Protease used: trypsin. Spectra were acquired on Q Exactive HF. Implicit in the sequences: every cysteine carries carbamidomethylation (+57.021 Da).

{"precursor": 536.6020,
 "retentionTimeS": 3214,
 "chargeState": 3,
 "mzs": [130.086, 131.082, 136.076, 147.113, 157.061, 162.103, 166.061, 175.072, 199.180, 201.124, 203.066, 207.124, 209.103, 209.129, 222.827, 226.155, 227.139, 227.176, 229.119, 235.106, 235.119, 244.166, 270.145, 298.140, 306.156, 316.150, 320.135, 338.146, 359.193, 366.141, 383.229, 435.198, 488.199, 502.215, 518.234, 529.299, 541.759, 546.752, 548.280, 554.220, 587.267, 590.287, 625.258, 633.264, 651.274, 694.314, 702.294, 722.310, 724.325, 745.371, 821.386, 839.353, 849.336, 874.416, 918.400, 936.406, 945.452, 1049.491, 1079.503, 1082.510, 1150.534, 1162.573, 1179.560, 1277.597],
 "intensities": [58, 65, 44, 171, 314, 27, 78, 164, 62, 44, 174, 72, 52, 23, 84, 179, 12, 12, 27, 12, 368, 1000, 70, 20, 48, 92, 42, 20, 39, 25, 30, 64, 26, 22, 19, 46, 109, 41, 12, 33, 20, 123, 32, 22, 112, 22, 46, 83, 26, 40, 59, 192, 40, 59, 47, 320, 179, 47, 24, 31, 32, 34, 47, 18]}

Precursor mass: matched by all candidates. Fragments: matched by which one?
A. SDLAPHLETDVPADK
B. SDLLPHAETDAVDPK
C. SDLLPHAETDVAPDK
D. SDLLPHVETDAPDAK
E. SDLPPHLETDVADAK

B, namely SDLLPHAETDAVDPK. b and y ions matched in the spectrum: 7 for A, 15 for B, 13 for C, 8 for D and 3 for E.

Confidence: very strong
Fragment annotation: 147.113 = y1 | 244.166 = y2 | 359.193 = y3 | 529.299 = y5 | 745.371 = y7 | 874.416 = y8 | 945.452 = y9 | 1082.510 = y10 | 541.759 = y10++ | 1179.560 = y11 | 590.287 = y11++ | 203.066 = b2 | 316.150 = b3 | 1079.503 = b10 | 1150.534 = b11 | 130.086 = y1-NH3 | 226.155 = y2-H2O | 227.139 = y2-NH3 | 298.140 = b3-H2O | 175.072 = a2 | 199.180 = internal-LL-CO | 201.124 = internal-DL-CO | 207.124 = internal-PH-CO | 209.103 = internal-HA | 227.176 = internal-LL | 229.119 = internal-DL | 235.119 = internal-PH | 306.156 = internal-PHA | 320.135 = internal-HAE-H2O | 338.146 = internal-HAE | 435.198 = internal-PHAE | 651.274 = internal-PHAETD